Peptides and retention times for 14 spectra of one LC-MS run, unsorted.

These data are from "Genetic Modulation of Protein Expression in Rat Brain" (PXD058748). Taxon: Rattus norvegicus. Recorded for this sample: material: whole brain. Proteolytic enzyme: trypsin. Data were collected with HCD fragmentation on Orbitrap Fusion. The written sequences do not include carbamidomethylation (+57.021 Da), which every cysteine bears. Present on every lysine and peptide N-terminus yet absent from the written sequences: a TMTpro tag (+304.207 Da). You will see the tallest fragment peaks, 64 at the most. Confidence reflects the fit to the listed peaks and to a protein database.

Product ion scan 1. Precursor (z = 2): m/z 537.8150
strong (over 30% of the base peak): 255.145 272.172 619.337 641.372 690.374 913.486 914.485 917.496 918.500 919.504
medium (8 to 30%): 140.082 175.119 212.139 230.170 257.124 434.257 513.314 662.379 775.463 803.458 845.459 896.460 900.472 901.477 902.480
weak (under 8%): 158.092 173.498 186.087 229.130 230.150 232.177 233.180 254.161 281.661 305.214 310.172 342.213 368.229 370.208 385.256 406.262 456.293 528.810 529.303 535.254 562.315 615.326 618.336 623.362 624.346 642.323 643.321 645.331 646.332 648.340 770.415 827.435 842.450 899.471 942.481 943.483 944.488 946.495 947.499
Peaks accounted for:
| m/z | ion |
|---|---|
| 175.119 | y1 +R |
| 272.172 | y2 +P |
| 385.256 | y3 +I |
| 456.293 | y4 +A |
| 513.314 | y5 +G |
| 641.372 | y6 +Q |
| 434.257 | b1 +E |
| 562.315 | b2 +Q |
| 619.337 | b3 +G |
| 690.374 | b4 +A |
| 803.458 | b5 +I |
| 158.092 | y1-17 |
| 254.161 | y2-18 |
| 255.145 | y2-17 |
| 368.229 | y3-17 |
| 624.346 | y6-17 |
| 406.262 | a1 |
| 662.379 | a4 |
| 775.463 | a5 |
| 528.810 | parent-18^2 |
| 529.303 | parent-17^2 |
| 257.124 | internal QGA |
| 370.208 | internal QGAI |
| 305.214 | intact tag |
Peptide: EQGAIPR, near certain, 99%
tR = 18.3 min

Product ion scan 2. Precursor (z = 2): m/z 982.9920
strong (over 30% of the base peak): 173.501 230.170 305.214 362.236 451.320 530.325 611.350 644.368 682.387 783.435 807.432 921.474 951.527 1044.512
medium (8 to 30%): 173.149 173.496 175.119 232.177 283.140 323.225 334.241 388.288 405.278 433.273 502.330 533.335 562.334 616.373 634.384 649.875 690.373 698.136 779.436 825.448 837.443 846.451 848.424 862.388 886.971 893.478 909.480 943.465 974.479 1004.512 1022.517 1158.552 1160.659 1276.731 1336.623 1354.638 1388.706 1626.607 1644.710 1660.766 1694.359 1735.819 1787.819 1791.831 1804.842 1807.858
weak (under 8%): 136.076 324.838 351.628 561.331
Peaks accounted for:
| m/z | ion |
|---|---|
| 451.320 | y1 +K |
| 611.350 | y2 +C |
| 682.387 | y3 +A |
| 783.435 | y4 +T |
| 943.465 | y5 +C |
| 1044.512 | y6 +T |
| 1158.552 | y7 +N |
| 362.236 | b1 +G |
| 530.325 | b3 +PA |
| 644.368 | b4 +N |
| 807.432 | b5 +Y |
| 921.474 | b6 +N |
| 1022.517 | b7 +T |
| 1354.638 | b10 +CTA |
| 1004.512 | b7-18 |
| 1336.623 | b10-18 |
| 334.241 | a1 |
| 502.330 | a3 |
| 616.373 | a4 |
| 779.436 | a5 |
| 893.478 | a6 |
| 974.479 | parent-17^2 |
| 283.140 | internal PAN |
| 136.076 | imm(Y) |
| 305.214 | intact tag |
Peptide: GPANYNTCTACK, near certain, 99%
tR = 26.3 min

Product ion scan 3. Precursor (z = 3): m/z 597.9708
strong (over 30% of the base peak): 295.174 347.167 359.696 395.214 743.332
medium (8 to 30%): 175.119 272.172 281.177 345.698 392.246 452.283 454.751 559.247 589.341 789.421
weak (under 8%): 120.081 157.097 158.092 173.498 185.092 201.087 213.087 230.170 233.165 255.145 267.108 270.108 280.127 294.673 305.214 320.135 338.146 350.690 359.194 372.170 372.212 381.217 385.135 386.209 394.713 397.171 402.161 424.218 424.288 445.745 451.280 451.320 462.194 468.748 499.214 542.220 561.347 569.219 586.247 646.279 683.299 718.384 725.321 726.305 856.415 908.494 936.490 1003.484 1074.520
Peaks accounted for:
| m/z | ion |
|---|---|
| 175.119 | y1 +R |
| 347.167 | y3 +GD |
| 462.194 | y4 +D |
| 559.247 | y5 +P |
| 280.127 | y5^2 |
| 646.279 | y6 +S |
| 743.332 | y7 +P |
| 372.170 | y7^2 |
| 856.415 | y8 +I |
| 1003.484 | y9 +F |
| 1074.520 | y10 +A |
| 452.283 | b1 +F |
| 589.341 | b2 +H |
| 295.174 | b2^2 |
| 718.384 | b3 +E |
| 359.696 | b3^2 |
| 789.421 | b4 +A |
| 395.214 | b4^2 |
| 936.490 | b5 +F |
| 468.748 | b5^2 |
| 158.092 | y1-17 |
| 542.220 | y5-17 |
| 725.321 | y7-18 |
| 726.305 | y7-17 |
| 350.690 | b3-18^2 |
| 386.209 | b4-18^2 |
| 424.288 | a1 |
| 561.347 | a2 |
| 908.494 | a5 |
| 157.097 | internal PS-28 |
| 185.092 | internal PS |
| 201.087 | internal EA |
| 213.087 | internal PD |
| 267.108 | internal HE |
| 270.108 | internal PDG |
| 320.135 | internal HEA-18 |
| 338.146 | internal HEA |
| 385.135 | internal PDGD |
| 397.171 | internal PSPD |
| 569.219 | internal PSPDGD |
| 120.081 | imm(F) |
| 305.214 | intact tag |
Peptide: FHEAFIPSPDGDR, near certain, 99%
tR = 54.7 min

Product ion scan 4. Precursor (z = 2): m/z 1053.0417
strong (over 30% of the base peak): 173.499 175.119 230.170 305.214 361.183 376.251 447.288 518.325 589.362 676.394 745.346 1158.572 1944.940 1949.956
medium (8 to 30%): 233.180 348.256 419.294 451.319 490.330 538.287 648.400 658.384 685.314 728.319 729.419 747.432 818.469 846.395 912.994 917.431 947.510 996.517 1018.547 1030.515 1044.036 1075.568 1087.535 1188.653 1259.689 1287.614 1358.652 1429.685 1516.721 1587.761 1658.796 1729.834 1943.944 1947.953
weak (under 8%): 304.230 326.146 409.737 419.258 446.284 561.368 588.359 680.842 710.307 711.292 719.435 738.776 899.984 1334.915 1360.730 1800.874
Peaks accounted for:
| m/z | ion |
|---|---|
| 175.119 | y1 +R |
| 361.183 | y3 +GE |
| 745.346 | y7 |
| 846.395 | y8 +T |
| 917.431 | y9 +A |
| 1030.515 | y10 +I |
| 1087.535 | y11 +G |
| 1158.572 | y12 +A |
| 1287.614 | y13 +E |
| 1358.652 | y14 +A |
| 1429.685 | y15 +A |
| 1516.721 | y16 +S |
| 1587.761 | y17 +A |
| 1658.796 | y18 +A |
| 1729.834 | y19 +A |
| 376.251 | b1 +A |
| 447.288 | b2 +A |
| 518.325 | b3 +A |
| 589.362 | b4 +A |
| 676.394 | b5 +S |
| 747.432 | b6 +A |
| 818.469 | b7 +A |
| 947.510 | b8 +E |
| 1018.547 | b9 +A |
| 1075.568 | b10 +G |
| 1188.653 | b11 +I |
| 1259.689 | b12 +A |
| 1360.730 | b13 +T |
| 728.319 | y7-17 |
| 658.384 | b5-18 |
| 729.419 | b6-18 |
| 348.256 | a1 |
| 419.294 | a2 |
| 490.330 | a3 |
| 561.368 | a4 |
| 648.400 | a5 |
| 719.435 | a6 |
| 1044.036 | parent-18^2 |
| 305.214 | intact tag |
Peptide: AAAASAAEAGIATPGTEGER, near certain, 99%
tR = 39.2 min

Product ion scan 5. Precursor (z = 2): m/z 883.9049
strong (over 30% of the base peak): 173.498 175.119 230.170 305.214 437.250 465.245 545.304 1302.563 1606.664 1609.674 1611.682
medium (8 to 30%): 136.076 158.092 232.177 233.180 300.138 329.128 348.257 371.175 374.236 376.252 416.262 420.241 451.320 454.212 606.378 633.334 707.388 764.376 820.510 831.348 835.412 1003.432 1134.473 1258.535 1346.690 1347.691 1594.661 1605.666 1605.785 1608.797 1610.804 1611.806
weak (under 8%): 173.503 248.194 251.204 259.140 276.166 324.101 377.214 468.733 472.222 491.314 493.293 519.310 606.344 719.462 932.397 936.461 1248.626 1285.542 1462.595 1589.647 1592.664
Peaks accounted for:
| m/z | ion |
|---|---|
| 175.119 | y1 +R |
| 276.166 | y2 +T |
| 377.214 | y3 +T |
| 831.348 | y6 +YCM |
| 932.397 | y7 +T |
| 1003.432 | y8 +A |
| 1134.473 | y9 +M |
| 1302.563 | y11 +PA |
| 465.245 | b1 +C |
| 633.334 | b3 +PA |
| 764.376 | b4 +M |
| 835.412 | b5 +A |
| 936.461 | b6 +T |
| 158.092 | y1-17 |
| 259.140 | y2-17 |
| 1285.542 | y11-17 |
| 437.250 | a1 |
| 300.138 | internal PAM |
| 371.175 | internal PAMA |
| 472.222 | internal PAMAT |
| 136.076 | imm(Y) |
| 305.214 | intact tag |
Peptide: CPAMATYCMTTR, near certain, 99%
tR = 43.4 min

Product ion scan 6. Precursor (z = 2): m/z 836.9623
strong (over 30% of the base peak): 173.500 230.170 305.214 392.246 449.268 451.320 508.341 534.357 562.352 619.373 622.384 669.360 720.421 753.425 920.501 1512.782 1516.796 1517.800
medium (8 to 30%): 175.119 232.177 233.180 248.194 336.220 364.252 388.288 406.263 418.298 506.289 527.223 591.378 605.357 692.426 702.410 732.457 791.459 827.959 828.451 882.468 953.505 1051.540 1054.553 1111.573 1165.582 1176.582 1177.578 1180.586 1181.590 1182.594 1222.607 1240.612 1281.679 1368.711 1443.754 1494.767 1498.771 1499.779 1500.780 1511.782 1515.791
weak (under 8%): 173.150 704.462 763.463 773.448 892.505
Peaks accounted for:
| m/z | ion |
|---|---|
| 451.320 | y1 +K |
| 508.341 | y2 +G |
| 622.384 | y3 +N |
| 753.425 | y4 +M |
| 882.468 | y5 +E |
| 953.505 | y6 +A |
| 1054.553 | y7 +T |
| 1111.573 | y8 +G |
| 1281.679 | y10 +GL |
| 392.246 | b1 +S |
| 449.268 | b2 +G |
| 562.352 | b3 +L |
| 619.373 | b4 +G |
| 720.421 | b5 +T |
| 791.459 | b6 +A |
| 920.501 | b7 +E |
| 1051.540 | b8 +M |
| 1165.582 | b9 +N |
| 1222.607 | b10 +G |
| 605.357 | y3-17 |
| 702.410 | b5-18 |
| 773.448 | b6-18 |
| 364.252 | a1 |
| 534.357 | a3 |
| 591.378 | a4 |
| 692.426 | a5 |
| 763.463 | a6 |
| 892.505 | a7 |
| 827.959 | parent-18^2 |
| 828.451 | parent-17^2 |
| 305.214 | intact tag |
Peptide: SGLGTAEMNGK, near certain, 99%
tR = 35.1 min

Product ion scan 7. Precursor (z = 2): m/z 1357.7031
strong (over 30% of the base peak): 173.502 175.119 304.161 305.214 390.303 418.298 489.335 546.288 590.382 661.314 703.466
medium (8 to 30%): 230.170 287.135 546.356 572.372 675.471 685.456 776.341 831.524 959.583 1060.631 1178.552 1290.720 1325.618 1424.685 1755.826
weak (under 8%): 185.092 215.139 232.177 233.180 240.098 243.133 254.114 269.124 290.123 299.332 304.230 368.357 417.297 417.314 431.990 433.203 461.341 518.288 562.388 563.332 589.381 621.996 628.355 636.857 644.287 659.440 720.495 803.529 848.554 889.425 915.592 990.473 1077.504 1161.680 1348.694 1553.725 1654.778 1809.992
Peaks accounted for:
| m/z | ion |
|---|---|
| 175.119 | y1 +R |
| 304.161 | y2 +E |
| 433.203 | y3 +E |
| 546.288 | y4 +L |
| 661.314 | y5 +D |
| 776.341 | y6 +D |
| 889.425 | y7 +L |
| 990.473 | y8 +T |
| 1077.504 | y9 +S |
| 1178.552 | y10 +T |
| 1325.618 | y11 +F |
| 1424.685 | y12 +V |
| 1553.725 | y13 +E |
| 1654.778 | y14 +T |
| 1755.826 | y15 +T |
| 418.298 | b1 +I |
| 489.335 | b2 +A |
| 590.382 | b3 +T |
| 703.466 | b4 +I |
| 831.524 | b5 +Q |
| 959.583 | b6 +Q |
| 1060.631 | b7 +T |
| 1161.680 | b8 +T |
| 1290.720 | b9 +E |
| 287.135 | y2-17 |
| 644.287 | y5-17 |
| 572.372 | b3-18 |
| 685.456 | b4-18 |
| 390.303 | a1 |
| 461.341 | a2 |
| 562.388 | a3 |
| 675.471 | a4 |
| 803.529 | a5 |
| 1348.694 | parent-18^2 |
| 215.139 | internal TI |
| 243.133 | internal LE |
| 305.214 | intact tag |
Peptide: IATIQQTTEVFTSTLDDLEER, near certain, 99%
tR = 100.5 min

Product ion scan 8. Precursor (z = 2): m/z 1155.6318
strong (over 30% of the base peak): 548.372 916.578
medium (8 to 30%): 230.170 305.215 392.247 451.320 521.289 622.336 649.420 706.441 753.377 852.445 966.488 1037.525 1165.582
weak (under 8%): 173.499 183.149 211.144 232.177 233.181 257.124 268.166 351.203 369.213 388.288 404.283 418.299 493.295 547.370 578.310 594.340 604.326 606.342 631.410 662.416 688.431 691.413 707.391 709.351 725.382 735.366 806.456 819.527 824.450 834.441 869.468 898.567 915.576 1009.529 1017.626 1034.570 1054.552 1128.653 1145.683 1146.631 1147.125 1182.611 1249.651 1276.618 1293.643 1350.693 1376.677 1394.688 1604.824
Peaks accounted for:
| m/z | ion |
|---|---|
| 451.320 | y1 +K |
| 548.372 | y2 +P |
| 649.420 | y3 +T |
| 706.441 | y4 +G |
| 819.527 | y5 +L |
| 916.578 | y6 +P |
| 1017.626 | y7 +T |
| 1145.683 | y8 +Q |
| 392.247 | b1 +S |
| 521.289 | b2 +E |
| 622.336 | b3 +T |
| 753.377 | b4 +M |
| 852.445 | b5 +V |
| 966.488 | b6 +N |
| 1037.525 | b7 +A |
| 1165.582 | b8 +Q |
| 1293.643 | b9 +Q |
| 1394.688 | b10 +T |
| 1604.824 | b12 +PL |
| 631.410 | y3-18 |
| 688.431 | y4-18 |
| 898.567 | y6-18 |
| 1128.653 | y8-17 |
| 604.326 | b3-18 |
| 735.366 | b4-18 |
| 834.441 | b5-18 |
| 1276.618 | b9-17 |
| 1376.677 | b10-18 |
| 493.295 | a2 |
| 594.340 | a3 |
| 725.382 | a4 |
| 824.450 | a5 |
| 1009.529 | a7 |
| 1146.631 | parent-18^2 |
| 1147.125 | parent-17^2 |
| 183.149 | internal PL-28 |
| 211.144 | internal PL |
| 257.124 | internal QQ |
| 268.166 | internal PLG |
| 369.213 | internal TPLG |
| 305.215 | intact tag |
Peptide: SETMVNAQQTPLGTPK, near certain, 99%
tR = 52.3 min

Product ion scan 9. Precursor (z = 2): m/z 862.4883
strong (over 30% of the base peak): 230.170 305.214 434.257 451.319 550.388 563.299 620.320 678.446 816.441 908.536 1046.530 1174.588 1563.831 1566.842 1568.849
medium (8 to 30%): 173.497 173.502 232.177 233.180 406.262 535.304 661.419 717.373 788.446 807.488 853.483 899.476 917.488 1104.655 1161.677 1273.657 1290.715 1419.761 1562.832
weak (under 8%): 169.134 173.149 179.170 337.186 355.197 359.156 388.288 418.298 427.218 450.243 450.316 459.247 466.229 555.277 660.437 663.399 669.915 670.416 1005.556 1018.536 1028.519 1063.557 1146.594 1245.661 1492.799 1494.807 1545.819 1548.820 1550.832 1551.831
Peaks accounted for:
| m/z | ion |
|---|---|
| 451.319 | y1 +K |
| 550.388 | y2 +V |
| 678.446 | y3 +Q |
| 807.488 | y4 +E |
| 908.536 | y5 +T |
| 1104.655 | y7 +PV |
| 1161.677 | y8 +G |
| 1290.715 | y9 +E |
| 434.257 | b1 +E |
| 563.299 | b2 +E |
| 620.320 | b3 +G |
| 717.373 | b4 +P |
| 816.441 | b5 +V |
| 917.488 | b6 +T |
| 1046.530 | b7 +E |
| 1174.588 | b8 +Q |
| 1273.657 | b9 +V |
| 660.437 | y3-18 |
| 661.419 | y3-17 |
| 899.476 | b6-18 |
| 1028.519 | b7-18 |
| 406.262 | a1 |
| 535.304 | a2 |
| 788.446 | a5 |
| 1018.536 | a7 |
| 1146.594 | a8 |
| 1245.661 | a9 |
| 853.483 | parent-18^2 |
| 355.197 | internal GPVT |
| 359.156 | internal TEQ |
| 427.218 | internal PVTE |
| 555.277 | internal PVTEQ |
| 305.214 | intact tag |
Peptide: EEGPVTEQVK, near certain, 99%
tR = 32.1 min

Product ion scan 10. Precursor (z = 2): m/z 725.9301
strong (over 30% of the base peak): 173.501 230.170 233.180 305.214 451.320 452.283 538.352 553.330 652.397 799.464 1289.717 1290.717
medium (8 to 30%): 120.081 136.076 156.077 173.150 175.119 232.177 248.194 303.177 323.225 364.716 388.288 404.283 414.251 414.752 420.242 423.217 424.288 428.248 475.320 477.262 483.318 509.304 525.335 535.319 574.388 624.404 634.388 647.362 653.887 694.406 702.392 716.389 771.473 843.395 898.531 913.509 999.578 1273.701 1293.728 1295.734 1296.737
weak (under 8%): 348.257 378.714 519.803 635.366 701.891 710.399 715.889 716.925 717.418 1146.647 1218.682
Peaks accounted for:
| m/z | ion |
|---|---|
| 451.320 | y1 +K |
| 538.352 | y2 +S |
| 898.531 | y5 +VFN |
| 999.578 | y6 +T |
| 452.283 | b1 +F |
| 553.330 | b2 +T |
| 652.397 | b3 +V |
| 799.464 | b4 +F |
| 913.509 | b5 +N |
| 635.366 | y3-17 |
| 535.319 | b2-18 |
| 634.388 | b3-18 |
| 424.288 | a1 |
| 525.335 | a2 |
| 624.404 | a3 |
| 771.473 | a4 |
| 716.925 | parent-18^2 |
| 717.418 | parent-17^2 |
| 120.081 | imm(F) |
| 305.214 | intact tag |
Peptide: FTVFNSK, near certain, 99%
tR = 67.5 min

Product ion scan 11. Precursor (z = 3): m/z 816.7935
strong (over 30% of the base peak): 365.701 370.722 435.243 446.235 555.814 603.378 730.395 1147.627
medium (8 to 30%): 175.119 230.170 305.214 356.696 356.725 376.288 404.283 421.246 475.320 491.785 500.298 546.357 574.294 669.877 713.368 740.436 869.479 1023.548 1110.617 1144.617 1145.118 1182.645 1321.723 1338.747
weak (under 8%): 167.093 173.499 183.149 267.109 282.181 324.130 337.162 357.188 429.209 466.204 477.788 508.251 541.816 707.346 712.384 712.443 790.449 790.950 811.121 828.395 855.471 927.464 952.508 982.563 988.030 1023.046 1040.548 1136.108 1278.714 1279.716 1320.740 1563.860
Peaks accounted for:
| m/z | ion |
|---|---|
| 175.119 | y1 +R |
| 446.235 | y4 +PSS |
| 730.395 | y6 +QR |
| 365.701 | y6^2 |
| 1338.747 | y12 |
| 669.877 | y12^2 |
| 790.449 | y14^2 +LQ |
| 1023.046 | y19^2 |
| 404.283 | b1 +V |
| 475.320 | b2 +A |
| 546.357 | b3 +A |
| 603.378 | b4 +G |
| 740.436 | b5 +H |
| 370.722 | b5^2 |
| 869.479 | b6 +E |
| 435.243 | b6^2 |
| 982.563 | b7 +L |
| 491.785 | b7^2 |
| 1110.617 | b8 +Q |
| 555.814 | b8^2 |
| 429.209 | y4-17 |
| 712.384 | y6-18 |
| 713.368 | y6-17 |
| 356.696 | y6-18^2 |
| 357.188 | y6-17^2 |
| 828.395 | y7-17 |
| 927.464 | y8-17 |
| 1040.548 | y9-17 |
| 1321.723 | y12-17 |
| 376.288 | a1 |
| 712.443 | a5 |
| 811.121 | parent-17^3 |
| 267.109 | internal HE |
| 282.181 | internal PLA |
| 324.130 | internal GHE |
| 337.162 | internal AAGH |
| 508.251 | internal HELQ |
| 305.214 | intact tag |
| 790.950 | y14^2 M+1 |
| 1023.548 | y19^2 M+1 |
Peptide: VAAGHELQPLAIVDQRPSSR, near certain, 99%
tR = 60.5 min

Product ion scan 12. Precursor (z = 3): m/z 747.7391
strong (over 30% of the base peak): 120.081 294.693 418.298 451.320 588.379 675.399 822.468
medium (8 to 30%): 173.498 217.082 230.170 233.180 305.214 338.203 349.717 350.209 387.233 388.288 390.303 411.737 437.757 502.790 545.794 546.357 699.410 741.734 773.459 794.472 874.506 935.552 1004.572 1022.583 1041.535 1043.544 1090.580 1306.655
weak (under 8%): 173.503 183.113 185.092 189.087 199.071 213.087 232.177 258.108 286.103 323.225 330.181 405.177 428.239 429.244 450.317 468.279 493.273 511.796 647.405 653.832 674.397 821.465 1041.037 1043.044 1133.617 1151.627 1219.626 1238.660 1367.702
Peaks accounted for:
| m/z | ion |
|---|---|
| 451.320 | y1 +K |
| 588.379 | y2 +H |
| 294.693 | y2^2 |
| 773.459 | y4 +GQ |
| 387.233 | y4^2 |
| 874.506 | y5 +T |
| 437.757 | y5^2 |
| 1090.580 | y7 +SE |
| 545.794 | y7^2 |
| 1219.626 | y8 +E |
| 1306.655 | y9 +S |
| 653.832 | y9^2 |
| 418.298 | b1 +I |
| 546.357 | b2 +Q |
| 675.399 | b3 +E |
| 822.468 | b4 +F |
| 935.552 | b5 +L |
| 1022.583 | b6 +S |
| 1151.627 | b7 +E |
| 1238.660 | b8 +S |
| 1367.702 | b9 +E |
| 699.410 | y3-17 |
| 350.209 | y3-17^2 |
| 429.244 | y5-17^2 |
| 493.273 | y6-18^2 |
| 1004.572 | b6-18 |
| 1133.617 | b7-18 |
| 390.303 | a1 |
| 647.405 | a3 |
| 794.472 | a4 |
| 741.734 | parent-18^3 |
| 189.087 | internal SE-28 |
| 199.071 | internal SE-18 |
| 217.082 | internal SE |
| 258.108 | internal QE |
| 405.177 | internal QEF |
| 120.081 | imm(F) |
| 305.214 | intact tag |
Peptide: IQEFLSESETGQHK, near certain, 99%
tR = 73.0 min

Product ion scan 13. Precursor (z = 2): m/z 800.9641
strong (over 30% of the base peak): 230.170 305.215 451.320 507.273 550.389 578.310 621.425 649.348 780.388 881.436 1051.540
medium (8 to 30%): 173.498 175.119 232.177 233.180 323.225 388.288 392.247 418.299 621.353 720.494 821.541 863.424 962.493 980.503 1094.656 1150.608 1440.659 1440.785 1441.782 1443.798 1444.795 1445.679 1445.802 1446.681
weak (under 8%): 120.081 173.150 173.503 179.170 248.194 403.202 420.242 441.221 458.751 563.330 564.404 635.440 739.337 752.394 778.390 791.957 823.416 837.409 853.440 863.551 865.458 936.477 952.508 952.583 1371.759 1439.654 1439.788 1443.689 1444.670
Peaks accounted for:
| m/z | ion |
|---|---|
| 451.320 | y1 +K |
| 550.389 | y2 +V |
| 621.425 | y3 +A |
| 720.494 | y4 +V |
| 821.541 | y5 +T |
| 952.583 | y6 +M |
| 1094.656 | y8 +AA |
| 392.247 | b1 +S |
| 507.273 | b2 +D |
| 578.310 | b3 +A |
| 649.348 | b4 +A |
| 780.388 | b5 +M |
| 881.436 | b6 +T |
| 980.503 | b7 +V |
| 1051.540 | b8 +A |
| 1150.608 | b9 +V |
| 863.424 | b6-18 |
| 962.493 | b7-18 |
| 621.353 | a4 |
| 752.394 | a5 |
| 853.440 | a6 |
| 952.508 | a7 |
| 791.957 | parent-18^2 |
| 403.202 | internal AMTV |
| 305.215 | intact tag |
Peptide: SDAAMTVAVK, near certain, 99%
tR = 46.6 min

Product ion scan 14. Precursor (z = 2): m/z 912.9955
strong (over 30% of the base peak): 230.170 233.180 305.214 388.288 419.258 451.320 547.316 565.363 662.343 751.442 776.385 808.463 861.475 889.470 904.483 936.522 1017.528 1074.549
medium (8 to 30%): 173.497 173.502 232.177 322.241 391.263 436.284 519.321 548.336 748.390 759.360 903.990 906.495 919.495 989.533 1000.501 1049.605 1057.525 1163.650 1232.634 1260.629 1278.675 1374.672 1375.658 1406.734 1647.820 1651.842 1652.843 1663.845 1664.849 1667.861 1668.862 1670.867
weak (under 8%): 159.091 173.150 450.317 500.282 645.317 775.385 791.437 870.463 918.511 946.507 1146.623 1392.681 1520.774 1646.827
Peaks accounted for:
| m/z | ion |
|---|---|
| 451.320 | y1 +K |
| 565.363 | y2 +N |
| 751.442 | y3 +W |
| 808.463 | y4 +G |
| 936.522 | y5 +Q |
| 1049.605 | y6 +L |
| 1163.650 | y7 +N |
| 1278.675 | y8 +D |
| 1406.734 | y9 +Q |
| 419.258 | b1 +N |
| 547.316 | b2 +Q |
| 662.343 | b3 +D |
| 776.385 | b4 +N |
| 889.470 | b5 +L |
| 1017.528 | b6 +Q |
| 1074.549 | b7 +G |
| 1260.629 | b8 +W |
| 1374.672 | b9 +N |
| 548.336 | y2-17 |
| 791.437 | y4-17 |
| 919.495 | y5-17 |
| 1146.623 | y7-17 |
| 645.317 | b3-17 |
| 759.360 | b4-17 |
| 1000.501 | b6-17 |
| 1057.525 | b7-17 |
| 391.263 | a1 |
| 519.321 | a2 |
| 748.390 | a4 |
| 861.475 | a5 |
| 989.533 | a6 |
| 1232.634 | a8 |
| 903.990 | parent-18^2 |
| 904.483 | parent-17^2 |
| 159.091 | imm(W) |
| 305.214 | intact tag |
Peptide: NQDNLQGWNK, near certain, 99%
tR = 42.6 min